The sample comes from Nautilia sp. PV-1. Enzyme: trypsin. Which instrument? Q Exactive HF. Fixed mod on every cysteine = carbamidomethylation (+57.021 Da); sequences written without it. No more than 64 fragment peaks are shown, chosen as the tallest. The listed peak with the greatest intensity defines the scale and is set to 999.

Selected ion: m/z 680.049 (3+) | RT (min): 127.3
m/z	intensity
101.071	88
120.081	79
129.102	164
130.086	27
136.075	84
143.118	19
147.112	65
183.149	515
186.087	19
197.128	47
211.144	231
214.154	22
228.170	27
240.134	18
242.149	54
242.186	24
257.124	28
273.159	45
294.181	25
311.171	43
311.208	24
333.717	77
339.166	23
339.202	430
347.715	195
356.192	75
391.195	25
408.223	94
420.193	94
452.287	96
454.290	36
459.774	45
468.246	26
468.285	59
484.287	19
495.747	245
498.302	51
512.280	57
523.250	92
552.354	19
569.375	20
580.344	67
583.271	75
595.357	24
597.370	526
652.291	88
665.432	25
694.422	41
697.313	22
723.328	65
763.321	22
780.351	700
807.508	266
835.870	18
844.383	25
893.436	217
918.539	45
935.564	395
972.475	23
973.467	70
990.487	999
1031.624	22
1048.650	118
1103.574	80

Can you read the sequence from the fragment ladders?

Precursor: m/z 680.049; charge: 3+; neutral mass: 2037.125 Da.

y series, read from the C-terminus, beginning at water plus a proton (19.018):
y1 147.112: +128.094 = K
y2 294.181: +147.069 = F
y3 408.223: +114.042 = N
y4 523.250: +115.027 = D
y5 652.291: +129.041 = E
y6 723.328: +71.037 = A
y7 780.351: +57.023 = G
y8 893.436: +113.085 = L/I
y9 990.487: +97.051 = P
y10 1103.574: +113.087 = L/I
From: last y ion; to: whole peptide (MH+); difference: 934.56 = a stretch that the mass alone does not identify

b series, N-terminal residue first, counted from a proton (1.007):
b2 242.186: +241.179 = a gap that fits K + L/I (order open)
b(n) 498.302: +256.116 = possibly Q + Q
b(n) 597.370: +99.068 = V
b(n) 694.422: +97.052 = P
b(n) 807.508: +113.086 = L/I
b(n) 935.564: +128.056 = Q
b(n) 1048.650: +113.086 = L/I

Partial sequence: [gap 241.179][gap 256.116]VPLQLPLGAEDNFK. L = Leu or Ile.

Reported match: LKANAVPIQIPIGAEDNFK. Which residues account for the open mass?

- LK: calculated 241.179, observed 241.179
- ANA: calculated 256.117, observed 256.116
Its calculated mass is 2037.126 Da, and the precursor gives 2037.125.

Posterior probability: 99%
Fragment matches:
ion	m/z
y1	147.112
y2	294.181
y3	408.223
y4	523.250
y5	652.291
y6	723.328
y7	780.351
y8	893.436
y9	990.487
y9(2+)	495.747
y10	1103.574
b2	242.186
b5	498.302
b6	597.370
b7	694.422
b7(2+)	347.715
b8	807.508
b9	935.564
b9(2+)	468.285
b10	1048.650
y1-H2O	129.102
y1-NH3	130.086
y3-NH3	391.195
y7-NH3	763.321
y9-H2O	972.475
y9-NH3	973.467
b6-NH3	580.344
b7-NH3(2+)	339.202
b9-NH3	918.539
b9-NH3(2+)	459.774
b10-NH3	1031.624
a6	569.375
internal PI-CO	183.149
internal AN	186.087
internal VP	197.128
internal PI	211.144
internal IQ-CO	214.154
internal IQ	242.149
internal ANA	257.124
internal ANAV	356.192
internal PIQI	452.287
internal PIGAE	468.246
internal PIGAED	583.271
imm Q	101.071
imm F	120.081